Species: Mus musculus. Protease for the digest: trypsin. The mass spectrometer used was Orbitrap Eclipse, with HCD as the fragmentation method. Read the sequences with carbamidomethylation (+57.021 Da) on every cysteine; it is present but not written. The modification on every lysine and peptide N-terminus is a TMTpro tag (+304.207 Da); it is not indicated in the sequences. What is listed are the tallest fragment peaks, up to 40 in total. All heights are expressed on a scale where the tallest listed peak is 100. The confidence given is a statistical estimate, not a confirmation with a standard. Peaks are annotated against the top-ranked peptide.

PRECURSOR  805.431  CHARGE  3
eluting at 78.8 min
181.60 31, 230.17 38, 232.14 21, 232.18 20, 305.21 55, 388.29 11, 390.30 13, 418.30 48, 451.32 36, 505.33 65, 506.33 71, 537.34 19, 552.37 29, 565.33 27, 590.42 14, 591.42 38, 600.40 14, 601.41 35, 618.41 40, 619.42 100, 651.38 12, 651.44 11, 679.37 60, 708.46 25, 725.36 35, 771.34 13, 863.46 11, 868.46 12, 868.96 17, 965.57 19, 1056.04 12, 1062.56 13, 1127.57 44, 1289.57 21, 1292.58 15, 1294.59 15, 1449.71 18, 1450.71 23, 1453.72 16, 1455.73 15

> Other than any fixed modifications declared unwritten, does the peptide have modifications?
No, there is none to report.

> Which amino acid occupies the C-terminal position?
Lysine, symbol K.

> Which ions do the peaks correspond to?
305.21 = whole tag | 451.32 = y1 | 537.34 = a2 | 552.37 = y2 | 565.33 = b2 | 651.38 = a3 | 651.44 = y3 | 679.37 = b3 | 708.46 = y4 | 725.36 = b10(2+) | 863.46 = b5 | 868.46 = y13(2+) | 868.96 = y13(2+) isotope | 965.57 = y6 | 1449.71 = b10 | 1450.71 = b10 isotope

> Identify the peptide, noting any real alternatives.
PYNPSMSRPDAWGVTK (0.99)

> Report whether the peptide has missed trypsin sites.
Zero.

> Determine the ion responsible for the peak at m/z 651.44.
Ion: y3. m/z: 651.44. Corresponds to the last 3 residues (VTK), charge 1+.

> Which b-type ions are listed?
b2, b3, b5 and b10.

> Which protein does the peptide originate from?
Betaine--homocysteine S-methyltransferase 1 (Bhmt, O35490), residues 362 to 377.